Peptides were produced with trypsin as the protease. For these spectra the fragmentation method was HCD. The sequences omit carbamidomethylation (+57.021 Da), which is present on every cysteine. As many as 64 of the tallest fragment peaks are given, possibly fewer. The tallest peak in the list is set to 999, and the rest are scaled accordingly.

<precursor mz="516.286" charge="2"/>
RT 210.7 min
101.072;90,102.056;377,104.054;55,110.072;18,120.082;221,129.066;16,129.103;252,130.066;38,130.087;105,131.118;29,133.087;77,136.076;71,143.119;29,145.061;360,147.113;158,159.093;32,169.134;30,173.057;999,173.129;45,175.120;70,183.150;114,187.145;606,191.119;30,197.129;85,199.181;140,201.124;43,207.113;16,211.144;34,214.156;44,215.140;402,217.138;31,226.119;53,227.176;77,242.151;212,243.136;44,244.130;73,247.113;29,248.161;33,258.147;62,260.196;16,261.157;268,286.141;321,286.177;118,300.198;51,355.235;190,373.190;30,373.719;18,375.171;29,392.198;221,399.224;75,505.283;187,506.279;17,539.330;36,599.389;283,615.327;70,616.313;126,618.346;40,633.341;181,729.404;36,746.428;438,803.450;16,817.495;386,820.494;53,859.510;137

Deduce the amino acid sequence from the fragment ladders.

From precursor m/z 516.286 and charge 2+, the neutral mass comes to 1030.557 Da.

Stepping through the y ions from the C-terminus, beginning from water plus a proton (19.018):
y1 147.113: +128.095 = K
y2 261.157: +114.044 = N
y3 392.198: +131.041 = M
y4 505.283: +113.085 = L/I
y5 633.341: +128.058 = Q
y6 746.428: +113.087 = L/I
y7 859.510: +113.082 = L/I
The gap from the last y ion to the whole peptide (MH+) is 172.05, which corresponds to a gap consistent with D + G

b-ion series, N-terminus onward, starting at 1.007 (a proton):
b? 173.057: +172.050 = a gap consistent with D + G
b? 286.141: +113.084 = L/I
b? 399.224: +113.083 = L/I

Combined: [172.050 Da]LLQLMNK. These steps give only the mass of each gap. L stands for leucine or isoleucine, which have the same mass.

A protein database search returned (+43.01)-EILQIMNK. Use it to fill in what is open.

(+43.01)-E weighs 172.048, for the gap of 172.050.
Calculated mass 1030.548 Da; observed 1030.557 Da.

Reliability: 99%
Identified fragments: {"173.057": "b1", "746.428": "y6", "102.056": "imm E", "145.061": "a1", "286.141": "b2", "261.157": "y2", "129.103": "y1-H2O", "392.198": "y3", "242.151": "int LQ", "355.235": "int ILQ", "505.283": "y4", "633.341": "y5", "147.113": "y1", "199.181": "int IL-CO", "859.510": "y7", "616.313": "y5-NH3", "130.087": "y1-NH3", "101.072": "imm Q", "227.176": "int IL", "399.224": "b3", "244.130": "y2-NH3", "258.147": "a2", "104.054": "imm M", "214.156": "int LQ-CO", "729.404": "y6-NH3", "373.190": "int QIM", "375.171": "y3-NH3", "373.719": "y6 2+"}